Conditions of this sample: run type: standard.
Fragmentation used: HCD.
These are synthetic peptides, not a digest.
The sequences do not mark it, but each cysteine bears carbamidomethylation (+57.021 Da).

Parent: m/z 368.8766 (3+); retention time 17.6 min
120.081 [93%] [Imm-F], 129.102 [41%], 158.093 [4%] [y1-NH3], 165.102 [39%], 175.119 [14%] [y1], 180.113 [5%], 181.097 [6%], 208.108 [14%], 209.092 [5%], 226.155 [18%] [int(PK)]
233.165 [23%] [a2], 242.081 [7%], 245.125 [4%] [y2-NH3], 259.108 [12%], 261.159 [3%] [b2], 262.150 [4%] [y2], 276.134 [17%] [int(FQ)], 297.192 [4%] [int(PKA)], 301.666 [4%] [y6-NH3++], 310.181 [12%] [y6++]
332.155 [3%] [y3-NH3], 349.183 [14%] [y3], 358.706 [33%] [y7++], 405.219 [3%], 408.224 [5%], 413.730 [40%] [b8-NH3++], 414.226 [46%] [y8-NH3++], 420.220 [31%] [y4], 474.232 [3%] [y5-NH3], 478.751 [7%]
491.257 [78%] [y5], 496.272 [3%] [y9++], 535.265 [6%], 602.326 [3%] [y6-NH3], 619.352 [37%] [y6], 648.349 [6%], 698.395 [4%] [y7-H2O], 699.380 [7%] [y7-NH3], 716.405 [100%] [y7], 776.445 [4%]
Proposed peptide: LFQPKAASSR (prob. 99%)
Chemical formula: C49H81N15O14
Monoisotopic mass: 1103.6087 Da
Explained intensity: 79%
Residues whose order the peaks leave open: none